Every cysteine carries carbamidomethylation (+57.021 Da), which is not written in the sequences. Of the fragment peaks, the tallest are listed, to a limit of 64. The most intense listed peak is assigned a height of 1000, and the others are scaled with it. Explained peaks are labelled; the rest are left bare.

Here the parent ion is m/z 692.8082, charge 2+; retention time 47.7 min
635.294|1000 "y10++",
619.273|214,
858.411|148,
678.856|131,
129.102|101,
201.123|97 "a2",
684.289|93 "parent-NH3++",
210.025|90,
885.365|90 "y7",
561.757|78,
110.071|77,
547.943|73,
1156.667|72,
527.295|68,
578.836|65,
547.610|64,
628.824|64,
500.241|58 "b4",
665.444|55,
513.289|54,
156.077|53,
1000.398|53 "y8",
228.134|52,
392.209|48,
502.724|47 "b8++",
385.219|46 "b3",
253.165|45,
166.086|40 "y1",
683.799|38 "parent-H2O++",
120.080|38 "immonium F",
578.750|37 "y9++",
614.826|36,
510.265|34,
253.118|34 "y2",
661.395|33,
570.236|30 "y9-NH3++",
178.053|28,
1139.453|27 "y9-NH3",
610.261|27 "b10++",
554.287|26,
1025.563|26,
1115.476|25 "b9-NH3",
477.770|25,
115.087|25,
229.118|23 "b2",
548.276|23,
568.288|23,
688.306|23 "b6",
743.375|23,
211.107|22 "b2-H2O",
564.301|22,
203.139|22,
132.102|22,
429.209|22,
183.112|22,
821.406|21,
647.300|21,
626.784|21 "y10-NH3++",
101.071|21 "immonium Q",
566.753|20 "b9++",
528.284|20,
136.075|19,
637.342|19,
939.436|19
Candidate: DIRDGMCRQSF - 0.99
Molecular formula: C55H89N19O19S2; Taxon: Homo sapiens; Measured neutral mass: 1383.602 Da

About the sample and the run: Origin (species): Homo sapiens. The sample: material: prefrontal cortex, sarkosyl-insoluble filament extract; clinical group: FTLD-TDP type C; extract: sarkosyl-insoluble, chymotrypsin digest; fraction: 3. Proteins were subjected to digestion with chymotrypsin. Instrument used: Q Exactive Plus. Fragmentation used: HCD.